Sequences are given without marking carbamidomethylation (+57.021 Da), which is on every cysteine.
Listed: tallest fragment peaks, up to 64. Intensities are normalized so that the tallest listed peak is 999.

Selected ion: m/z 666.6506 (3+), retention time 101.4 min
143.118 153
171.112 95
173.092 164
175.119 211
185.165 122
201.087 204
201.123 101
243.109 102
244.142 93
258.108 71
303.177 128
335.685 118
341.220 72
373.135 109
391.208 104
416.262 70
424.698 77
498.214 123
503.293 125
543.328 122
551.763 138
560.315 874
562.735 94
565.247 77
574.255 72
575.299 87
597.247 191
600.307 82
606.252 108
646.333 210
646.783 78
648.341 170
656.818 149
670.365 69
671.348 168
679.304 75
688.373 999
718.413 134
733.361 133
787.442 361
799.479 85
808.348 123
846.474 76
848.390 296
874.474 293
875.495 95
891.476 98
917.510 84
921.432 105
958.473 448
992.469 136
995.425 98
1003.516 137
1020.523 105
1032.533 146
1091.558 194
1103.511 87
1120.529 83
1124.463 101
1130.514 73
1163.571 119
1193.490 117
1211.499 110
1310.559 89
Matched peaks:
mz,ion
175.119,y(1)
201.123,internal-SI
244.142,b(2)
303.177,y(2)
335.685,y(6)-H2O^2+
391.208,b(3)
416.262,y(3)
424.698,b(8)^2+
498.214,b(9)^2+
503.293,y(4)
560.315,y(5)
562.735,b(10)^2+
575.299,b(5)
597.247,b(11)-H2O^2+
606.252,b(11)^2+
646.333,b(6)
646.783,b(12)-H2O^2+
670.365,y(6)-H2O
671.348,y(6)-NH3
688.373,y(6)
733.361,b(7)
787.442,y(7)
848.390,b(8)
874.474,y(8)
995.425,b(9)
1003.516,y(9)
1124.463,b(10)
1193.490,b(11)-H2O
1211.499,b(11)
1310.559,b(12)
Best match: SRFPSASDM(ox)ESVQGSIQR
Certainty: 99%
Could also be: nothing close
Modifications: oxidation on M9
Formula: C81H132N26O31S
Calculated monoisotopic mass: 1996.9273 Da
Precursor mass error: +1.4 ppm
Intensity explained: 58%
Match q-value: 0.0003
Neutral mass: 1996.930 Da
Cleavage: one end was not made by the enzyme
Stretches of unproven order: S1-R2, P4-S5

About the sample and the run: Conditions of this sample: organism: Synechococcus; treatment: cyanophage infection. Digestion of the proteins employed trypsin. Measured on Q Exactive (HCD).